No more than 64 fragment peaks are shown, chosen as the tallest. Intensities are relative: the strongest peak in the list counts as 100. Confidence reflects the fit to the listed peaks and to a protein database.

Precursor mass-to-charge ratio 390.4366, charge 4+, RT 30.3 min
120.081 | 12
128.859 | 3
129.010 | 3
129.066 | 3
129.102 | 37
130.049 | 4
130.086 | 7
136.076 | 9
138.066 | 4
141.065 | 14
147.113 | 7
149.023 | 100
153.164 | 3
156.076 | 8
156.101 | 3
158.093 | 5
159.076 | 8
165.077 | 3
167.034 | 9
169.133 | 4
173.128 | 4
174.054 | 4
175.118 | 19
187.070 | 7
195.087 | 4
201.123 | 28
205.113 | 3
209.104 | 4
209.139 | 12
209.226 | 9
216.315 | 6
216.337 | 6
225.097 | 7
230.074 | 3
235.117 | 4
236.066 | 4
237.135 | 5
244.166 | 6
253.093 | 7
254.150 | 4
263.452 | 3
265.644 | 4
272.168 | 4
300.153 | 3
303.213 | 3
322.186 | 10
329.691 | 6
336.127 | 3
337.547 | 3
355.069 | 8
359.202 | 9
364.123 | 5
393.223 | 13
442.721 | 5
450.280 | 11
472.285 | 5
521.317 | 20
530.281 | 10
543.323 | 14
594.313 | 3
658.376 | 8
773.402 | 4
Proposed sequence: ADLQNDEDHAFRK
Assignment confidence: 99%
Mods: none
Calculated monoisotopic mass: 1557.7172 Da
Precursor error: +0.1 ppm
Intensity explained: 25%
Bonds covered: 8 of 12
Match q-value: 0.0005
Termini: one end was not made by the enzyme
Interpreted peaks: 147.113: y1 +K; 303.213: y2 +R; 450.280: y3 +F; 521.317: y4 +A; 658.376: y5 +H; 329.691: y5(2+); 773.402: y6 +D; 187.070: b2 +AD; 300.153: b3 +L; 129.102: y1-H2O; 130.086: y1-NH3; 442.721: y7-H2O(2+); 159.076: a2; 120.081: immonium F

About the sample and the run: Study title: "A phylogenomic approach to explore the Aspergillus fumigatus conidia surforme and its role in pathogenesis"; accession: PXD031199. Experimental condition: material: conidial surface peptides (trypsin shaving); medium: potato dextrose agar. The protease here was trypsin. Acquisition was done on Q Exactive HF.